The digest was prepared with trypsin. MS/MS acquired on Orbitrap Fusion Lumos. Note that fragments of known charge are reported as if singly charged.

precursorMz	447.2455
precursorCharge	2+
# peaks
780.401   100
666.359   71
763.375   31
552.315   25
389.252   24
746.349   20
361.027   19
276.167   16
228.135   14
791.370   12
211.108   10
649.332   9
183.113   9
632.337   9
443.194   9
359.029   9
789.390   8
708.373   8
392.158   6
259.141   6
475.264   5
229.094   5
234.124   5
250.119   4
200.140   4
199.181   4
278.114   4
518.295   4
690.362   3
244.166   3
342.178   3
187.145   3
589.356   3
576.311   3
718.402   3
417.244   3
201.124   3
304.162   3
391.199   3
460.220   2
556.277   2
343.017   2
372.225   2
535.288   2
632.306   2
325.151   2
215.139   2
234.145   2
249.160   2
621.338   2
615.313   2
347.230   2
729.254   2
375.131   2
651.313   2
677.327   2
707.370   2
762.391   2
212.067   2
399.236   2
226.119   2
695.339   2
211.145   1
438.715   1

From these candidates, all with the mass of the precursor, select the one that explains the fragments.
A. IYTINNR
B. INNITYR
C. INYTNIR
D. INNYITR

Candidate D.

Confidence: confident
Peak labels:
187.145,int(IT-CO)
200.140,a2
211.108,b2-NH3
215.139,int(IT)
228.135,b2
229.094,int(NN)
250.119,int(NY-CO)
259.141,y2-NH3
276.167,y2
278.114,int(NY)
325.151,b3-NH3
342.178,b3
372.225,y3-NH3
389.252,y3
391.199,int(NYI)
392.158,int(NNY)
535.288,y4-NH3
552.315,y4
649.332,y5-NH3
666.359,y5
762.391,y6-H2O
763.375,y6-NH3
780.401,y6